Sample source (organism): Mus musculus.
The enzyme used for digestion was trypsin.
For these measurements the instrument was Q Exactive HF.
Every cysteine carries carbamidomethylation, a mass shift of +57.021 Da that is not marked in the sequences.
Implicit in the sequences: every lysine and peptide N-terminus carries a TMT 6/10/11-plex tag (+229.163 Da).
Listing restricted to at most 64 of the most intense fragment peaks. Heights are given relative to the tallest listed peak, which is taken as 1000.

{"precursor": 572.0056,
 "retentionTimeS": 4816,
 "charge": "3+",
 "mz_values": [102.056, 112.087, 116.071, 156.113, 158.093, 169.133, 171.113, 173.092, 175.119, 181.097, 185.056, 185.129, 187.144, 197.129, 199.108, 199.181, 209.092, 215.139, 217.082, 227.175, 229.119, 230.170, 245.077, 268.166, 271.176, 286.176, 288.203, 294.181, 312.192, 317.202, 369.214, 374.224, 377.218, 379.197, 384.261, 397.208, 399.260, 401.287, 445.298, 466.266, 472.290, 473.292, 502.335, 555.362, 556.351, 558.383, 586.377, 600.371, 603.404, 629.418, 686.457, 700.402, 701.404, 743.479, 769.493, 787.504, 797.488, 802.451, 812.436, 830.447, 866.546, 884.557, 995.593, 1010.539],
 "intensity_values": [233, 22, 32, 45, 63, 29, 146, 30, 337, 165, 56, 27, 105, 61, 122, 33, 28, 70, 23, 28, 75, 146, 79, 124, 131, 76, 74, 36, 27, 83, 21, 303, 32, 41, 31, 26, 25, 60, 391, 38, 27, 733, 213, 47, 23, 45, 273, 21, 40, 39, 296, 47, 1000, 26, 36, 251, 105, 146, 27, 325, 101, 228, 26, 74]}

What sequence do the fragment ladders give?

A neutral mass of 1712.995 Da follows from the precursor at m/z 572.0056 with charge 3+.

Series: y; read from: C-terminus; start: water plus a proton (19.018):
y1 175.119: +156.101 = R
y2 288.203: +113.084 = L/I
y3 401.287: +113.084 = L/I
y4 502.335: +101.048 = T
y6 686.457: +184.122 = a gap that could be A + L/I
y7 787.504: +101.047 = T
y8 884.557: +97.053 = P
From: last y ion; to: whole peptide (MH+); difference: 829.45 = a gap, left open

In the b series, reading runs from the N-terminus and begins at a proton (1.007):
b1 317.202: +316.195 = S with the terminal +229.16
b2 374.224: +57.022 = G
b3 473.292: +99.068 = V
b4 586.377: +113.085 = L/I
b5 701.404: +115.027 = D
b6 830.447: +129.043 = E

These steps get as far as SGVLDEPT[184.122]TLLR, leaving the gaps open. Read L as L or I.

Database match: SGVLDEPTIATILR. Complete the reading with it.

184.122: IA, 184.121 by calculation
Peptide mass: 1712.988 Da (calculated).

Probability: 0.99
Matched peaks: 175.119 y1; 288.203 y2; 401.287 y3; 502.335 y4; 686.457 y6; 787.504 y7; 884.557 y8; 317.202 b1; 374.224 b2; 473.292 b3; 586.377 b4; 701.404 b5; 830.447 b6; 158.093 y1-17; 271.176 y2-17; 384.261 y3-17; 555.362 y5-18; 556.351 y5-17; 769.493 y7-18; 866.546 y8-18; 995.593 y9-18; 812.436 b6-18; 1010.539 b8-18; 445.298 a3; 558.383 a4; 802.451 a6; 171.113 internal-PT-28; 173.092 internal-AT; 181.097 internal-PT-18; 185.129 internal-IA; 187.144 internal-TI-28; 197.129 internal-TI-18; 199.108 internal-PT; 199.181 internal-IL-28; 215.139 internal-TI; 217.082 internal-DE-28; 227.175 internal-IL; 229.119 internal-LD; 245.077 internal-DE; 268.166 internal-TIA-18; 286.176 internal-TIA; 294.181 internal-PTI-18; 312.192 internal-PTI; 399.260 internal-IATI; 102.056 immonium E; 112.087 immonium R-17; 230.170 tag ion